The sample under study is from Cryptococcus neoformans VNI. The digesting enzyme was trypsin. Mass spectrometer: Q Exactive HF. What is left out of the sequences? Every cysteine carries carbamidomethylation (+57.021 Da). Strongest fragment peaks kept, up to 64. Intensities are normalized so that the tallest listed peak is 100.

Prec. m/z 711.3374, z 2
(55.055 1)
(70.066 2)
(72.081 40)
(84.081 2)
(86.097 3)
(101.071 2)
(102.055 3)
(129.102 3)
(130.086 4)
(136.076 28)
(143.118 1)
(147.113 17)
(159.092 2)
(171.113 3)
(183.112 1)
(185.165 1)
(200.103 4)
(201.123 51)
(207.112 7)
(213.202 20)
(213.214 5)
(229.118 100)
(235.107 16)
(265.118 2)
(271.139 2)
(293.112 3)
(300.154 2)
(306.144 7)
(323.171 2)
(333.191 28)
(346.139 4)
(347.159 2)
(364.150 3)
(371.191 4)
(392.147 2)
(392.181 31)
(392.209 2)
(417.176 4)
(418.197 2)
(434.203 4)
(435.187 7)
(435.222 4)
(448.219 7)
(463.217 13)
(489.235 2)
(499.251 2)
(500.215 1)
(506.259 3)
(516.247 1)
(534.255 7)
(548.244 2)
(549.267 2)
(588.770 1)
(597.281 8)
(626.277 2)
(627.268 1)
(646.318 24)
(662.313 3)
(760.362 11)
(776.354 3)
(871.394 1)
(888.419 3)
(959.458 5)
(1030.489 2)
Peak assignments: 147.113 y1 +K; 333.191 y2 +W; 448.219 y3 +D; 549.267 y4 +T; 646.318 y5 +P; 760.362 y6 +N; 888.419 y7 +Q; 959.458 y8 +A; 1030.489 y9 +A; 597.281 y10²⁺ +Y; 229.118 b2 +VE; 392.181 b3 +Y; 463.217 b4 +A; 534.255 b5 +A; 662.313 b6 +Q; 776.354 b7 +N; 129.102 y1-H2O; 130.086 y1-NH3; 871.394 y7-NH3; 588.770 y10-NH3²⁺; 516.247 b5-H2O; 201.123 a2; 435.222 a4; 506.259 a5; 200.103 internal AQ; 207.112 internal YA-CO; 235.107 internal YA; 265.118 internal EY-CO; 271.139 internal AAQ; 293.112 internal EY; 306.144 internal YAA; 346.139 internal EYA-H2O; 364.150 internal EYA; 434.203 internal YAAQ; 435.187 internal EYAA; 500.215 internal PTDW; 70.066 imm P; 72.081 imm V; 84.081 imm K-NH3; 101.071 imm Q; 102.055 imm E; 136.076 imm Y; 159.092 imm W
Rank 1: VEYAAQNPTDWK (almost certain)
Elemental formula: C64H92N16O21
Calculated mass: 1420.6623 Da
Explained intensity: 88%
Order not fixed by the main ion series: V1-E2